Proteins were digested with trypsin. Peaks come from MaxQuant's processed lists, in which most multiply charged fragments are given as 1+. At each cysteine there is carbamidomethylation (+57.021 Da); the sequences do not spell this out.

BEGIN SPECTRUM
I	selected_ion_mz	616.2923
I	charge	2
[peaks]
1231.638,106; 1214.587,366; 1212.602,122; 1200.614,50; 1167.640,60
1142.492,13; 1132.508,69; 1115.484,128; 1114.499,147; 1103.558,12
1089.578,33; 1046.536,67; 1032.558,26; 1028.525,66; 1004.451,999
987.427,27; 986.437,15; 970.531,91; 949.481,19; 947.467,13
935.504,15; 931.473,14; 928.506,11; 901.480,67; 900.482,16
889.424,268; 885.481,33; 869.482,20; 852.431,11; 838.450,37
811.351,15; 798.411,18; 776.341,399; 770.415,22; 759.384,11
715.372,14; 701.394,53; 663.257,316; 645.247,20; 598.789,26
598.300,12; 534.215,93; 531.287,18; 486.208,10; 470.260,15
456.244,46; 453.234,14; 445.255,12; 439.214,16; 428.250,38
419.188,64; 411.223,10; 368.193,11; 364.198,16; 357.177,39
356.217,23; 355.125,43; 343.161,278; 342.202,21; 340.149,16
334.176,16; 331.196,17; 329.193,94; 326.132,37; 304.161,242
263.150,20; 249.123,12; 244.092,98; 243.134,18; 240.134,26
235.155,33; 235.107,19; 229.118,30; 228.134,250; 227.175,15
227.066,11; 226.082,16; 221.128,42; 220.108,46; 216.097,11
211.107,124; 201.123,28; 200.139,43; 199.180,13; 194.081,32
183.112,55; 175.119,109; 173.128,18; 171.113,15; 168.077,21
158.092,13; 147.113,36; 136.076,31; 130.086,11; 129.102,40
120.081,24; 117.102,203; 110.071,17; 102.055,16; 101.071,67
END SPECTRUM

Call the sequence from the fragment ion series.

In neutral form, the 2+ precursor at m/z 616.2923 has a mass of 1230.570 Da.

y series, reading in from the C-terminus, initial value water plus a proton (19.018):
y1 175.119: +156.101 = R
y2 304.161: +129.042 = E
y3 419.188: +115.027 = D
y4 534.215: +115.027 = D
y5 663.257: +129.042 = E
y6 776.341: +113.084 = L/I
y7 889.424: +113.083 = L/I
y8 1004.451: +115.027 = D
y9 1132.508: +128.057 = Q
Between the last y ion and the whole peptide (MH+): 99.07 = V

b ions: N-terminus first, starting mass one proton (1.007):
b2 228.134: +227.127 = possibly A + R, or L/I + N, or Q + V
b3 343.161: +115.027 = D
b4 456.244: +113.083 = L/I

Match: VQDLLEDDER, calculated mass 1230.573 Da. The steps do not tell L from I, so the letters chosen there are not shown by the ladders.

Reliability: secure
Ions assigned: {"immonium Q": 101.071, "immonium E": 102.055, "y1-NH3": 158.092, "y1": 175.119, "internal-LL-CO": 199.180, "a2": 200.139, "internal-DL-CO": 201.123, "b2-NH3": 211.107, "internal-QD-CO": 216.097, "internal-LL": 227.175, "b2": 228.134, "internal-DL": 229.118, "internal-LE": 243.134, "internal-QD": 244.092, "y2": 304.161, "b3-NH3": 326.132, "internal-DLL": 342.202, "b3": 343.161, "internal-LLE": 356.217, "internal-QDL": 357.177, "y3": 419.188, "a4": 428.250, "b4-NH3": 439.214, "b4": 456.244, "internal-QDLL": 470.260, "y4": 534.215, "y5-H2O": 645.247, "y5": 663.257, "y6": 776.341, "y7": 889.424, "y8-H2O": 986.437, "y8-NH3": 987.427, "y8": 1004.451, "y9-H2O": 1114.499, "y9-NH3": 1115.484, "y9": 1132.508}